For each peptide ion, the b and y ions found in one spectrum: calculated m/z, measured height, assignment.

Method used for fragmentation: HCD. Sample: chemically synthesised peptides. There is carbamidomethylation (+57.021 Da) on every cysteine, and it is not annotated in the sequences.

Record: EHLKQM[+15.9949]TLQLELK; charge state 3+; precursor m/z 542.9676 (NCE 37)
147.113,93 (y1+)
260.197,100 (y2+)
267.109,91 (b2+)
372.237,3 (y6++)
380.193,29 (b3+)
389.239,24 (y3+)
442.718,9 (b7++)
499.260,10 (b8++)
502.324,44 (y4+)
508.288,9 (b4+)
563.290,6 (b9++)
619.832,6 (b10++)
624.355,11 (y10++)
630.382,47 (y5+)
636.346,6 (b5+)
680.897,9 (y11++)
743.466,43 (y6+)
783.382,2 (b6+)
844.514,25 (y7+)
884.429,3 (b7+)
991.549,7 (y8+)
997.514,6 (b8+)
1119.608,5 (y9+)

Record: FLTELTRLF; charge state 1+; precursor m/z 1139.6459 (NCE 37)
166.086,10 (y1+)
261.160,100 (b2+)
279.170,18 (y2+)
362.207,54 (b3+)
435.271,20 (y3+)
491.250,48 (b4+)
536.319,16 (y4+)
604.334,11 (b5+)
649.403,49 (y5+)
705.382,7 (b6+)
778.446,12 (y6+)
861.483,67 (b7+)
879.493,33 (y7+)
974.567,16 (b8+)
992.578,98 (y8+)

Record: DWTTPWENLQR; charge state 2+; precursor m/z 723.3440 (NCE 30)
175.119,3 (y1+)
302.114,24 (b2+)
303.178,3 (y2+)
403.161,6 (b3+)
416.262,2 (y3+)
423.217,1 (y6++)
471.743,26 (y7++)
504.209,1 (b4+)
522.267,7 (y8++)
530.305,6 (y4+)
659.347,7 (y5+)
845.426,8 (y6+)
942.479,100 (y7+)
1043.527,19 (y8+)
1144.575,20 (y9+)